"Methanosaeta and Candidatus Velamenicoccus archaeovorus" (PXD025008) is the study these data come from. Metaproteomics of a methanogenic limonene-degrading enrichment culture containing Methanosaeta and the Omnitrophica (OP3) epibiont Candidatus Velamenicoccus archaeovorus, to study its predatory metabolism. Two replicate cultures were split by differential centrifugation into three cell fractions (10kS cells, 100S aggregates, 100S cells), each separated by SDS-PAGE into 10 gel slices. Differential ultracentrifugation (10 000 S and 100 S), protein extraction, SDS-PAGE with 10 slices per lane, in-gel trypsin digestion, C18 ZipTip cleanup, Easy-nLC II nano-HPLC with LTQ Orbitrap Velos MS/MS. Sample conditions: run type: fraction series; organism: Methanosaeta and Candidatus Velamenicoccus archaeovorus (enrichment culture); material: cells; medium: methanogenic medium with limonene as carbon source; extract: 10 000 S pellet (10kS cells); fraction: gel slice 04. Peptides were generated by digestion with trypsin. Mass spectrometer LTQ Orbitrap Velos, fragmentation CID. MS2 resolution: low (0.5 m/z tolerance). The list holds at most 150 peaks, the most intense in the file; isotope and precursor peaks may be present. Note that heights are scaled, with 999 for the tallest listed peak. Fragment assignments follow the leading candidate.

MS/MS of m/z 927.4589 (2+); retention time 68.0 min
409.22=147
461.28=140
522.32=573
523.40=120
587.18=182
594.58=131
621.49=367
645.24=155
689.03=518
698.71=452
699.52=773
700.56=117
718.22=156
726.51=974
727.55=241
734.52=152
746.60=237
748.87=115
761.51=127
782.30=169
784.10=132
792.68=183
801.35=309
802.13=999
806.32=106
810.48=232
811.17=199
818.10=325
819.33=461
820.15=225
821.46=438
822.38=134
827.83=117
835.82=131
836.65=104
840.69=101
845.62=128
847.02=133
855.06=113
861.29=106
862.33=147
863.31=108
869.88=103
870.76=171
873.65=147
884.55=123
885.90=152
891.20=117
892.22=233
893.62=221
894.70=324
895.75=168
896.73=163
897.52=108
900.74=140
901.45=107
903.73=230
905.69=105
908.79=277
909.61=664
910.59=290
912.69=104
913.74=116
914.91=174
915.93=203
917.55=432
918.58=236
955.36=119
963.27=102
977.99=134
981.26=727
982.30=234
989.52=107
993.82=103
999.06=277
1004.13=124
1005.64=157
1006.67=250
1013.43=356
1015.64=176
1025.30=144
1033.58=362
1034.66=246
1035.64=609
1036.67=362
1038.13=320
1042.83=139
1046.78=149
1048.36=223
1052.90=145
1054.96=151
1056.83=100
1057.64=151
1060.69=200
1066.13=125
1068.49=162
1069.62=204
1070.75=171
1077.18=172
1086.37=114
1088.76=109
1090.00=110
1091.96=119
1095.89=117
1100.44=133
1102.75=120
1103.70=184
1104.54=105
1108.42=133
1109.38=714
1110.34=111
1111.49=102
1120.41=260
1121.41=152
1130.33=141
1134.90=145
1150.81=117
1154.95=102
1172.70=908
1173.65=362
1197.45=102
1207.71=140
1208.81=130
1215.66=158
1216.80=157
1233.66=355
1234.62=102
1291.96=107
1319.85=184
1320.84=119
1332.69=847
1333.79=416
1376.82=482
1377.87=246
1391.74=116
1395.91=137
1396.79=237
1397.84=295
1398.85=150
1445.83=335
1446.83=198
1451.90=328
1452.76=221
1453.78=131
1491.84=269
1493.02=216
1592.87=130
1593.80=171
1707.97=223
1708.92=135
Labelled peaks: 409.22 (y3 +FDK) | 522.32 (y4 +L) | 621.49 (y5 +V) | 734.52 (y6 +L) | 821.46 (y7 +S) | 1035.64 (y9 +DV) | 1172.70 (y10 +H) | 1319.85 (y11 +F) | 1376.82 (y12 +G) | 689.03 (y12 2+) | 1491.84 (y13 +D) | 746.60 (y13 2+) | 810.48 (y14 2+ +Q) | 819.33 (b7) | 1033.58 (b9 +DV) | 1233.66 (b11 +SL) | 1332.69 (b12 +V) | 1445.83 (b13 +L) | 1592.87 (b14 +F) | 461.28 (b4-NH3) | 801.35 (b7-H2O) | 523.40 (y4 M+1) | 820.15 (b7 M+1) | 822.38 (y7 M+1) | 1034.66 (b9 M+1) | 1036.67 (y9 M+1) | 1173.65 (y10 M+1) | 1234.62 (b11 M+1) | 1320.84 (y11 M+1) | 1333.79 (b12 M+1) | 1377.87 (y12 M+1) | 1446.83 (b13 M+1) | 1493.02 (y13 M+1)
Peptide call: AYQDGFHDVSLVLFDK (0.99)
Theoretical neutral mass: 1852.8996 Da
Precursor error: +2.0 ppm
Bonds covered: 12 of 15
Observed mass: 1852.903 Da